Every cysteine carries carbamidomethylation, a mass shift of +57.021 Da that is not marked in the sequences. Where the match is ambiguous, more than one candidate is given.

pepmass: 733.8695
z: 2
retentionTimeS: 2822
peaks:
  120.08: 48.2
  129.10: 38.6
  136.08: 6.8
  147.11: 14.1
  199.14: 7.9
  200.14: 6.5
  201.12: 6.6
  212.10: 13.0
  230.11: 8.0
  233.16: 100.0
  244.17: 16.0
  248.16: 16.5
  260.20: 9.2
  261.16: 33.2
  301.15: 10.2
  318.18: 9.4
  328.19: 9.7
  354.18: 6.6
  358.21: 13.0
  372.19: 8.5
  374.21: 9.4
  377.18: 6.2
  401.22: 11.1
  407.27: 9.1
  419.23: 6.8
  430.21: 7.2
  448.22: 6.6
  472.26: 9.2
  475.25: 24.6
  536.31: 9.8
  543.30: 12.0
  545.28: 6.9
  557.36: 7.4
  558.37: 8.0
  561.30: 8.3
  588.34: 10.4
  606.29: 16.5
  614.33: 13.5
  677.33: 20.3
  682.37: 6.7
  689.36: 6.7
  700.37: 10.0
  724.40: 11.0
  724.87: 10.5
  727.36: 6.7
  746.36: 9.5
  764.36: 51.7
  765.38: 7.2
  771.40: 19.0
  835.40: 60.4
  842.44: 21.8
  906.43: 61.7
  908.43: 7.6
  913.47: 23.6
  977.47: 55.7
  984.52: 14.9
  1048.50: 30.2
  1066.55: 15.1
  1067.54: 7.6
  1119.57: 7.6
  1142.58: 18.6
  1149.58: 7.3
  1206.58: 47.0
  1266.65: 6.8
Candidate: FIGTAAAASATM[+15.9949]NPK
P(correct): 0.99
PTMs: oxidation on M12; Elemental formula: C63H103N17O21S; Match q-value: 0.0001; Source protein: Uncharacterized protein (AXG93_209s1180, A0A176VHK3); Position in protein: 47-61; Taxon: Marchantia polymorpha; Neutral mass: 1465.724 Da; Order not shown by the fragments: F1-I2, T11-M12
Ions assigned:
mz,ion
120.08,immonium F
129.10,y1-H2O
147.11,y1
212.10,internal NP
230.11,internal GTA
233.16,a2
244.17,y2
261.16,b2
301.15,internal GTAA
318.18,b3
358.21,y3
401.22,b4-H2O
419.23,b4
472.26,b5-H2O
543.30,b6-H2O
561.30,b6
606.29,y5
614.33,b7-H2O
677.33,y6
700.37,y7-CH4SO
724.87,p-H2O 2+
746.36,y7-H2O
764.36,y7
771.40,y8-CH4SO
835.40,y8
842.44,y9-CH4SO
906.43,y9
913.47,y10-CH4SO
977.47,y10
1048.50,y11
1142.58,y13-CH4SO
1206.58,y13

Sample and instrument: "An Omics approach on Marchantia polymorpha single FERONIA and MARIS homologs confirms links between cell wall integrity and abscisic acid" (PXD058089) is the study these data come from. The sample was prepared from Marchantia polymorpha. Sample conditions: run type: fraction series; material: thallus with rhizoids; pooled conditions: Tak-1, Tak-2, Mpfer-1, Mpmri-1; extract: strong cation exchange fractionation; fraction: SCX fraction 7. The enzyme used for digestion was trypsin. The instrument in this experiment was Q Exactive Plus; ions were fragmented by HCD.